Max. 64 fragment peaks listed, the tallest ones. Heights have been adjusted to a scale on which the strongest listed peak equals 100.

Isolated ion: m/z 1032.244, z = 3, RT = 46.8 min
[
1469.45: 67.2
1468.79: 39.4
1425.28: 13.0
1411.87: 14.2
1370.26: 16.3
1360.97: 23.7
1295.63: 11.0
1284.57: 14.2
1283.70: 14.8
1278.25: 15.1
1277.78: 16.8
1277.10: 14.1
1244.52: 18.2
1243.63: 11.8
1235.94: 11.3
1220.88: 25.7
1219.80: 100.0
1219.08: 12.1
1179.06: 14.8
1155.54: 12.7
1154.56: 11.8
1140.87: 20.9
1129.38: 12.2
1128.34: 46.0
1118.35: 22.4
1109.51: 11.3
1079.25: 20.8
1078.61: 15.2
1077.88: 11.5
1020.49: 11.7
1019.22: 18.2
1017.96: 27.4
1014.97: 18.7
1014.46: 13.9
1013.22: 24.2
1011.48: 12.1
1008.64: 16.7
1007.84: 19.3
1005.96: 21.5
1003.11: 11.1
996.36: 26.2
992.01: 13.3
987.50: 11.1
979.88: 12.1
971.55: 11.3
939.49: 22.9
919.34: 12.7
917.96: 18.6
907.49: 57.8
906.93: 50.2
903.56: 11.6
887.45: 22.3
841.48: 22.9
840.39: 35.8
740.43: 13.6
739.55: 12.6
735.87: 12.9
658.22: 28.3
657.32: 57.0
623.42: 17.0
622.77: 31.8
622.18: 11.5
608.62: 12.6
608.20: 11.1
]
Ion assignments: 739.55: y4, 840.39: y5 +T, 939.49: y6 +V, 1140.87: y16²⁺, 1219.80: y18²⁺ +GT, 1277.10: y19²⁺ +D, 657.32: b4, 1243.63: b8, 622.77: b8²⁺, 906.93: b13²⁺, 971.55: b14²⁺ +E, 1078.61: b16²⁺ +TL, 1128.34: b17²⁺ +V, 1295.63: b20²⁺ +TYA, 658.22: b4 13C, 841.48: y5 13C
Call: [+229.1629]-QLADGTAK[+229.1629]PEVQ[+0.9840]DETLVTYAEK[+229.1629] 0.45; alternatively [+229.1629]-Q[+0.9840]LADGTAK[+229.1629]PEVQDETLVTYAEK[+229.1629] 0.20
Observed mass: 3093.710 Da

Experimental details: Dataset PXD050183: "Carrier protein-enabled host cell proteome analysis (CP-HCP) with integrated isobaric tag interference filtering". The sample originates from Escherichia coli. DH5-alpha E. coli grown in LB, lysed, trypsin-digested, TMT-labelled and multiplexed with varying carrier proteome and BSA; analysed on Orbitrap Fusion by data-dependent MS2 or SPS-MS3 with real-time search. Conditions of this sample: strain: DH5-alpha; material: cell lysate digest; medium: LB broth. Digestion: trypsin. Run on Orbitrap Fusion, fragmented with CID. Fragment tolerance: 0.5 m/z.